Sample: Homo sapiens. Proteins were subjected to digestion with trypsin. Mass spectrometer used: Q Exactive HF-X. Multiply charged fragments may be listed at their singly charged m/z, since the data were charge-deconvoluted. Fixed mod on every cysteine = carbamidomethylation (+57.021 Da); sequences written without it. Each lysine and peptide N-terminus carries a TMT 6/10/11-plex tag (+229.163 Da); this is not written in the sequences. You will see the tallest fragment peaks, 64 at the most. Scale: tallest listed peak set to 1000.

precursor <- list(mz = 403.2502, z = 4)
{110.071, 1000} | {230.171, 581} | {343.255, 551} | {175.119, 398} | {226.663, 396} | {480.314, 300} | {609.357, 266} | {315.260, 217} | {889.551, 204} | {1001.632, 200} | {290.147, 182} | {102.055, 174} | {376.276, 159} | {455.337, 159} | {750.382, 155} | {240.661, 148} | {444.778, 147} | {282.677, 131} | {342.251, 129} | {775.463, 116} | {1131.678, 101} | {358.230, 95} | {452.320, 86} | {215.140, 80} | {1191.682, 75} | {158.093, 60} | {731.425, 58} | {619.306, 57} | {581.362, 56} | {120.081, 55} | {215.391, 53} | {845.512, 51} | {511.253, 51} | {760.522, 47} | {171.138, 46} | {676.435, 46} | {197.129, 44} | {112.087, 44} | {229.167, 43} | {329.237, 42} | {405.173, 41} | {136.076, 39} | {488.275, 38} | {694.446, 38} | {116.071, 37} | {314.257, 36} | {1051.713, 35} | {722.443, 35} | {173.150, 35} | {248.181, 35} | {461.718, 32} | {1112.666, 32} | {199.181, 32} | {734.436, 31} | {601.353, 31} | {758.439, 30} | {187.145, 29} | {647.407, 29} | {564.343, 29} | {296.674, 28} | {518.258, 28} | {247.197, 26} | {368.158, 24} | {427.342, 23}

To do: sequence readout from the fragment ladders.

The 4+ precursor ion, m/z 403.2502, has neutral mass 1608.972 Da.

Reading the y ions from the C-terminus, with water plus a proton (19.018) as the start:
y1 175.119: +156.101 = R
y2 290.147: +115.028 = D
y3 647.407: +357.260 = K(+229.16)
y4 775.463: +128.056 = Q
y6 1001.632: +226.169 = possibly L/I + L/I
Remainder from the last y ion to MH+: 608.35 = residues not identified by this step

b series, N-terminal end first, starting from the mass of a proton (1.007):
b1 343.255: +342.248 = L/I with the terminal +229.16
b2 480.314: +137.059 = H
b3 609.357: +129.043 = E
b4 722.443: +113.086 = L/I

b 722.443 plus y 775.463 differs from the neutral mass plus two protons by 113.08 = L/I

The matching peptide is LHEILQKDR; 1608.972 Da is its calculated mass. The masses do not tell L from I, so that choice is not read from the ladders.

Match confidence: 99%
Peak identities:
mz,ion
175.119,y1
290.147,y2
647.407,y3
775.463,y4
444.778,y5++
1001.632,y6
343.255,b1
480.314,b2
240.661,b2++
609.357,b3
722.443,b4
158.093,y1-NH3
758.439,y4-NH3
1112.666,y7-H2O
315.260,a1
452.320,a2
581.362,a3
694.446,a4
601.353,internal-QKD
102.055,imm E
110.071,imm H
112.087,imm R-NH3
230.171,cleaved tag